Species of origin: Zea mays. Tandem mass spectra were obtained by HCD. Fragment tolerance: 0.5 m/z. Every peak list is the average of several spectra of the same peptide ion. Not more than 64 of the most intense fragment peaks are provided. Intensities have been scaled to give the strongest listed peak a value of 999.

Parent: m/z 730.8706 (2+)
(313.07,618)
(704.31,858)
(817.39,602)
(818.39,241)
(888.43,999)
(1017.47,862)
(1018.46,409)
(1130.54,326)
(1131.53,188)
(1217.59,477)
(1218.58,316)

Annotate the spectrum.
{"704.31": "y6", "817.39": "y7 +L", "888.43": "y8 +A", "1017.47": "y9 +E", "1130.54": "y10 +L", "1217.59": "y11 +S", "313.07": "b3-H2O", "818.39": "y7 isotope", "1018.46": "y9 isotope", "1131.53": "y10 isotope", "1218.58": "y11 isotope"}

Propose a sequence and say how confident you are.
1. NESLEALTTNNVR (prob. 99%)